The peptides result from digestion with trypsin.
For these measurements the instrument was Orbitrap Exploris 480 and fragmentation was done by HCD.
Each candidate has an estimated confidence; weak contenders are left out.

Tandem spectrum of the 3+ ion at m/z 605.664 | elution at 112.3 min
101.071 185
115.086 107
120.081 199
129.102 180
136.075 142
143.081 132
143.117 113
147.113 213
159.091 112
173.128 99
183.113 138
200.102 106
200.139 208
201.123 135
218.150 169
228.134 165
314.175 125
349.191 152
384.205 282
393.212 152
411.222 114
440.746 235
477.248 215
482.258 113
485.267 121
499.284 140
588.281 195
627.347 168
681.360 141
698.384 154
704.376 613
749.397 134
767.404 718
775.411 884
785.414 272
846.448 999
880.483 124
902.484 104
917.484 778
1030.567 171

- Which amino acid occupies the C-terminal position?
  It is lysine (K).

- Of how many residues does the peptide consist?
  The peptide is 18 residues long.

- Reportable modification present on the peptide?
  No, none.

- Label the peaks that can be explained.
  a1 101.07, int(AA-CO) 115.09, y1-H2O 129.10, int(AA) 143.08, y1 147.11, int(AQ) 200.10, a2 200.14, y2-NH3 201.12, y2 218.15, b2 228.13, y3 349.19, b4-NH3 411.22, y4 477.25, b5-NH3 482.26, b5 499.28, y5-NH3 588.28, b6 627.35, b7-NH3 681.36, b7 698.38, y6 704.38, b8-H2O 767.40, y7 775.41, b8 785.41, y8 846.45, b9-H2O 880.48, y9 917.48, y10 1030.57

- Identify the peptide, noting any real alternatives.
  QVSLAQASLAAAVQQMAK
P(correct): 0.99
Close rivals: none